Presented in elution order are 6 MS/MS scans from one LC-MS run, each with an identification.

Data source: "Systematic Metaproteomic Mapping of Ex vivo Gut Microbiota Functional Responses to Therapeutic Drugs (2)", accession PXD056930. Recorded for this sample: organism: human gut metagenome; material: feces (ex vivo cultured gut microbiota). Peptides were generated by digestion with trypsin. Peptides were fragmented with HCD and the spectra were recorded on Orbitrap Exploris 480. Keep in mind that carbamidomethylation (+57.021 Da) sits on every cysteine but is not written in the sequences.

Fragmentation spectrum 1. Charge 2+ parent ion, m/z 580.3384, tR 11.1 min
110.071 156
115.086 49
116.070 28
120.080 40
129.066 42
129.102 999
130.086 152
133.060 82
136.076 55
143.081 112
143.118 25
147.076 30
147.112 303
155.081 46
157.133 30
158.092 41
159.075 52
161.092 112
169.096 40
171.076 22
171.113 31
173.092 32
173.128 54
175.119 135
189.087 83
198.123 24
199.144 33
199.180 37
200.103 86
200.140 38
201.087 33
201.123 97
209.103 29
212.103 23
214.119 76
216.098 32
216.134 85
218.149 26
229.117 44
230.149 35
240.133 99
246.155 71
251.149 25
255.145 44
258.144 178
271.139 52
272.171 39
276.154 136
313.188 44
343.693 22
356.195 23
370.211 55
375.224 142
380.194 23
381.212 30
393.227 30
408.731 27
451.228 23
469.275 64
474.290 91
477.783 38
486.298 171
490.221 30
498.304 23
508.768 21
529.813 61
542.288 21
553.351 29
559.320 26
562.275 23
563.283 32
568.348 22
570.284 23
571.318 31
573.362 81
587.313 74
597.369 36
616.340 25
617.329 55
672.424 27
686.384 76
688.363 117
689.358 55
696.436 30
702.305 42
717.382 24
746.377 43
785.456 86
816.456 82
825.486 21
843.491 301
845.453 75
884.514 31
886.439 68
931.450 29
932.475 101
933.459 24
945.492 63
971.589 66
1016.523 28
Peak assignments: 147.112: y(1) | 276.154: y(2) | 375.224: y(3) | 474.290: y(4) | 573.362: y(5) | 672.424: y(6) | 843.491: y(8) | 971.589: y(9) | 486.298: y(9)^2+ | 529.813: y(10)^2+ | 189.087: b(2) | 587.313: b(6) | 686.384: b(7) | 343.693: b(7)^2+ | 785.456: b(8) | 393.227: b(8)^2+ | 884.514: b(9) | 129.102: y(1)-H2O | 130.086: y(1)-NH3 | 258.144: y(2)-H2O | 825.486: y(8)-H2O | 477.783: y(9)-NH3^2+ | 171.076: b(2)-H2O | 356.195: b(4)-H2O | 570.284: b(6)-NH3 | 161.092: a(2) | 559.320: a(6) | 271.139: internal GNV | 313.188: internal NVV
Putative peptide: TSKGNVVVVEK (secure, 99%)
Modified residues: none; Molecular formula: C50H90N14O17; Share of listed intensity explained: 50%; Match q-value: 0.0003; Order taken from the database: G4-N5

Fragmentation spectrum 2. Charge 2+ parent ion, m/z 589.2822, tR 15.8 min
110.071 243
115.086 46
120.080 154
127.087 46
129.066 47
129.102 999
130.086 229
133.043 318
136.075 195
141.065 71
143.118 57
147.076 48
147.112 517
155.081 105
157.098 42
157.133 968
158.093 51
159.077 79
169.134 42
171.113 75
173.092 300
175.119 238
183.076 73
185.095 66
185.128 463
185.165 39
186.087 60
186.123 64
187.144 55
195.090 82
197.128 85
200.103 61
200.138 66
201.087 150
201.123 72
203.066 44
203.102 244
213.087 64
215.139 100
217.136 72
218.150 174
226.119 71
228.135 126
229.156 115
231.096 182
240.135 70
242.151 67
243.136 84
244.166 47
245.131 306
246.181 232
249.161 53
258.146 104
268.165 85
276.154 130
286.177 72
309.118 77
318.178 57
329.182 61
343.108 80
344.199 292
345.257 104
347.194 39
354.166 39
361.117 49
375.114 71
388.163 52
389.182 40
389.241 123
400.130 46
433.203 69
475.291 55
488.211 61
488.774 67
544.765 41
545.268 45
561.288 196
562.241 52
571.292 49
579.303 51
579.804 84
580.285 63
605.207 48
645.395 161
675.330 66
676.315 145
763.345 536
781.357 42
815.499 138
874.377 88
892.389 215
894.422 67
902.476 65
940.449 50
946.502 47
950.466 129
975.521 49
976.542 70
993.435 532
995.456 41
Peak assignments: 147.112: y(1) | 276.154: y(2) | 389.241: y(3) | 561.288: y(5) | 676.315: y(6) | 763.345: y(7) | 892.389: y(8) | 993.435: y(9) | 185.128: b(2) | 286.177: b(3) | 129.102: y(1)-H2O | 130.086: y(1)-NH3 | 258.146: y(2)-H2O | 874.377: y(8)-H2O | 488.211: y(9)-H2O^2+ | 268.165: b(3)-H2O | 157.133: a(2) | 375.114: internal SDGD
Putative peptide: ALTESDGDIEK (secure, 99%)
Modified residues: none; Molecular formula: C48H80N12O22; Share of listed intensity explained: 42%; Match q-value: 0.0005; Order taken from the database: A1-L2, G7-D8

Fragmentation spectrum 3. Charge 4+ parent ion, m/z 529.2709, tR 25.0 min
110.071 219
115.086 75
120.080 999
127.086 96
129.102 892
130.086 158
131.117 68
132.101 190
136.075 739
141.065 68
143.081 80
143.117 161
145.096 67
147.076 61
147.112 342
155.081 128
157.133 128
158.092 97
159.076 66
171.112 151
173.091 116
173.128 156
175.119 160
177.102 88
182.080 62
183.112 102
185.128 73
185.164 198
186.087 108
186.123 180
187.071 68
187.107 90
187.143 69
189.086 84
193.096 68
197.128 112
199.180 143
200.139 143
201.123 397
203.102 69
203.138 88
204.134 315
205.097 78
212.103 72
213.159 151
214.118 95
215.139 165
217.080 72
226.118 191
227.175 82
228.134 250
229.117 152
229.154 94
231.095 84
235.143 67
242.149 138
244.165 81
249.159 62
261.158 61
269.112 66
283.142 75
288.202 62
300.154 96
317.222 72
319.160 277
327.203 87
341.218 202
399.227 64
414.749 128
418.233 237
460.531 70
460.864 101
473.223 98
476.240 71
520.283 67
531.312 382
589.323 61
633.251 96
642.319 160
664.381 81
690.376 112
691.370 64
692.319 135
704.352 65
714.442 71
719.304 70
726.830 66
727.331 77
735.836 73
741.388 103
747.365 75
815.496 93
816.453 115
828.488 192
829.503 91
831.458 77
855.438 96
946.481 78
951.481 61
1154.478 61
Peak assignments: 147.112: y(1) | 204.134: y(2) | 319.160: y(3) | 531.312: y(5) | 171.112: b(2) | 300.154: b(3) | 951.481: b(9) | 692.319: b(13)^2+ | 735.836: b(14)^2+ | 129.102: y(1)-H2O | 130.086: y(1)-NH3 | 186.123: y(2)-H2O | 187.107: y(2)-NH3 | 726.830: b(14)-H2O^2+ | 143.117: a(2) | 110.071: H immonium | 727.331: b(14)-H2O^2+ isotope
Putative peptide: IGEGKHTVESTEDSIIVDGK (secure, 99%)
Modified residues: none; Molecular formula: C89H148N24O35; Share of listed intensity explained: 26%; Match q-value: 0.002; Order taken from the database: I1-G2, G4-E9, S10-D13, I16-V17

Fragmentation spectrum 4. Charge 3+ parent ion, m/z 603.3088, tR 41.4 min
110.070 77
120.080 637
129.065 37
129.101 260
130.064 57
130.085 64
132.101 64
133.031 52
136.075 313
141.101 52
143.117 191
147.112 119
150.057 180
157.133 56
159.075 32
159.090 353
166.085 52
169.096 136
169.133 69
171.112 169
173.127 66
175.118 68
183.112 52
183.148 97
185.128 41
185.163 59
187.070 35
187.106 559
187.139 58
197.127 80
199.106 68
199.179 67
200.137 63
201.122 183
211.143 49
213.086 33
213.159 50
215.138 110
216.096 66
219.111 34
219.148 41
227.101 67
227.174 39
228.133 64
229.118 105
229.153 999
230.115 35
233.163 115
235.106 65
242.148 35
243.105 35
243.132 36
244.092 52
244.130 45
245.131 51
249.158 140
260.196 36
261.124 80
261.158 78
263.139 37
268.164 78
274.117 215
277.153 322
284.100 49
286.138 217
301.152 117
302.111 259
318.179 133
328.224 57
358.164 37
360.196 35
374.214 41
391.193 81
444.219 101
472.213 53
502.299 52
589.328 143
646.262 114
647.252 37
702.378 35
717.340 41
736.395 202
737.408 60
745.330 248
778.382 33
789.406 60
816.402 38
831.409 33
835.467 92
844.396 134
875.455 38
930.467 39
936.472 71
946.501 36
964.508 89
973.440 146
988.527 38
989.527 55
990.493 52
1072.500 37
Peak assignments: 147.112: y(1) | 260.196: y(2) | 502.299: y(4) | 589.328: y(5) | 736.395: y(6) | 835.467: y(7) | 964.508: y(8) | 646.262: b(6) | 745.330: b(7) | 844.396: b(8) | 973.440: b(9) | 1072.500: b(10) | 831.409: b(15)^2+ | 129.101: y(1)-H2O | 130.085: y(1)-NH3 | 360.196: y(6)-NH3^2+ | 946.501: y(8)-H2O | 169.096: b(2)-NH3 | 717.340: a(7) | 816.402: a(8) | 120.080: F immonium
Putative peptide: KGESEDVVEVFSNQLK (secure, 99%)
Modified residues: none; Molecular formula: C78H126N20O29; Share of listed intensity explained: 25%; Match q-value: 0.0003; Order taken from the database: K1-D6, N13-Q14

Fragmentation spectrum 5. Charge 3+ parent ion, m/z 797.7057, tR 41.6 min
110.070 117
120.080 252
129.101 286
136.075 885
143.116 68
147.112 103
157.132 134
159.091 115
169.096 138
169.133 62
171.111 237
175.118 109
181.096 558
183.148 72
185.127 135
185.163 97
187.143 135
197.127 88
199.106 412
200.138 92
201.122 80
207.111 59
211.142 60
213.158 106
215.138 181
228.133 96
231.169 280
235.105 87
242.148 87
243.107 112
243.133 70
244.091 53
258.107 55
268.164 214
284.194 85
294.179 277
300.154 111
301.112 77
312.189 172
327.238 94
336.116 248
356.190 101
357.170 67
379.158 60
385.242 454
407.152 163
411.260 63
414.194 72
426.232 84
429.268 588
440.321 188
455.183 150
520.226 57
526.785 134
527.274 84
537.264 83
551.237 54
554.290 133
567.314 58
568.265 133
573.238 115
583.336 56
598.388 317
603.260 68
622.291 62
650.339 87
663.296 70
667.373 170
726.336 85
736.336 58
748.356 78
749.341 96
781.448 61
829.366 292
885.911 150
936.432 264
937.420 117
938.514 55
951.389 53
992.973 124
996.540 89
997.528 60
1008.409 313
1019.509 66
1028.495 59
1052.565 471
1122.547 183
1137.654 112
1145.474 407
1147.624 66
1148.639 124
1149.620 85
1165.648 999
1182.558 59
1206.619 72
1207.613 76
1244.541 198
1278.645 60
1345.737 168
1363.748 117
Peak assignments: 175.118: y(1) | 749.341: y(7) | 951.389: y(9) | 1008.409: y(10) | 1145.474: y(11) | 573.238: y(11)^2+ | 1244.541: y(12) | 736.336: y(14)^2+ | 829.366: y(16)^2+ | 885.911: y(17)^2+ | 936.432: y(18)^2+ | 992.973: y(19)^2+ | 1028.495: y(20)^2+ | 336.116: b(3) | 407.152: b(4) | 379.158: a(4) | 300.154: internal IGE | 301.112: internal GEN | 385.242: internal LTIG | 414.194: internal IGEN | 110.070: H immonium | 136.075: Y immonium
Putative peptide: GDYALTIGENIVHGSDSEESAAR (secure, 99%)
Modified residues: none; Molecular formula: C99H155N29O40; Share of listed intensity explained: 28%; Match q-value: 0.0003; Order taken from the database: G1-Y3, G8-E9, N10-I11, S15-D16, S17-A22

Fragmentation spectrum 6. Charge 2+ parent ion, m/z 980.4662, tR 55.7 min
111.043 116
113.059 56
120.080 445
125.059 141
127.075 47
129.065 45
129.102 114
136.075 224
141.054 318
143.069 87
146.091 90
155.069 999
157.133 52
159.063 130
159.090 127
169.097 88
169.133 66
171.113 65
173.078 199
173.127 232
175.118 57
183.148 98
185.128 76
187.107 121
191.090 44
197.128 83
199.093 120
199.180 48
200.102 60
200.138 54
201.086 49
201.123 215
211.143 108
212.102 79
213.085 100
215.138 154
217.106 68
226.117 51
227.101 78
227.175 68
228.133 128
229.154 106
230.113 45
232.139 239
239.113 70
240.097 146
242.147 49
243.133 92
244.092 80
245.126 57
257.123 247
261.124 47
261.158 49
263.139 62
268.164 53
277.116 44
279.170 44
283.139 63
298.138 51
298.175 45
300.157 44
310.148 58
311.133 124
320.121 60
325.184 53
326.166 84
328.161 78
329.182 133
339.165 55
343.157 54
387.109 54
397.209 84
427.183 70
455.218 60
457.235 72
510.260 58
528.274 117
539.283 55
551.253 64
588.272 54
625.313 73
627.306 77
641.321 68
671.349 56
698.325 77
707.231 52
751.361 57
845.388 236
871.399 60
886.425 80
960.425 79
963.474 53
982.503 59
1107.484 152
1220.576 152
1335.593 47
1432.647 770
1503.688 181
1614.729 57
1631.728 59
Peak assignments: 175.118: y(1) | 232.139: y(2) | 551.253: y(5) | 698.325: y(6) | 845.388: y(7) | 960.425: y(8) | 1107.484: y(9) | 1220.576: y(10) | 1335.593: y(11) | 1432.647: y(12) | 1503.688: y(13) | 1631.728: y(14) | 201.123: b(2) | 329.182: b(3) | 457.235: b(4) | 528.274: b(5) | 1614.729: y(14)-NH3 | 871.399: y(15)-H2O^2+ | 510.260: b(5)-H2O | 982.503: b(9)-H2O | 173.127: a(2) | 320.121: internal FGD | 328.161: internal QQA | 397.209: internal APDI | 120.080: F immonium
Putative peptide: TVQQAPDIFDFFFGDGR (secure, 99%)
Modified residues: none; Molecular formula: C91H126N22O27; Share of listed intensity explained: 35%; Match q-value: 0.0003; Order taken from the database: T1-V2, F13-D15